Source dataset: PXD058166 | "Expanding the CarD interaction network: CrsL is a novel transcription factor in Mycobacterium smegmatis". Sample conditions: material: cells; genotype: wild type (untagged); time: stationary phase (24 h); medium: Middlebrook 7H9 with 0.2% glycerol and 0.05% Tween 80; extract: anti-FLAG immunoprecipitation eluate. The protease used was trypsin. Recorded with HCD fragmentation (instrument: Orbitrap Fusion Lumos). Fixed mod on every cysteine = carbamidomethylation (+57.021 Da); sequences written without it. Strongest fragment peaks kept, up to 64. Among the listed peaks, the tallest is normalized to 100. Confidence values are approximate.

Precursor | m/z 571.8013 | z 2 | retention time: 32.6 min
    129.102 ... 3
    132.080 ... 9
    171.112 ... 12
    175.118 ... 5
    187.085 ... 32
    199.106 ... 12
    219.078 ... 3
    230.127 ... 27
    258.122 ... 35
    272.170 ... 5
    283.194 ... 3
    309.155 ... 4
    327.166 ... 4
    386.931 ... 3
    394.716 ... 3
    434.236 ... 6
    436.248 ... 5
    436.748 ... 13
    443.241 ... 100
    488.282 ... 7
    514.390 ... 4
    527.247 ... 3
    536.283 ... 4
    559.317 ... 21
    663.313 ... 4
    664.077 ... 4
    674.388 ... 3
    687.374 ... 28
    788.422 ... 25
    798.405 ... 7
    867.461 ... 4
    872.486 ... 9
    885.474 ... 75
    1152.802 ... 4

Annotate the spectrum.
171.112 -> int PT-CO, 175.118 -> y1, 199.106 -> int PT, 230.127 -> a2, 258.122 -> b2, 309.155 -> int PTQ-H2O, 327.166 -> int PTQ, 394.716 -> y7++, 434.236 -> y8-H2O++, 443.241 -> y8++, 488.282 -> y4, 527.247 -> int PTQAE, 536.283 -> y9++, 559.317 -> y5, 687.374 -> y6, 788.422 -> y7, 867.461 -> y8-H2O, 885.474 -> y8

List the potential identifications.
AWPTQAELAR
P(correct): 99%

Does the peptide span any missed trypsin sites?
Zero.

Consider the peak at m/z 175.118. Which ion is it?
The signal at m/z 175.118 is annotated y1: the last residue (R), charge 1+.

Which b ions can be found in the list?
b2.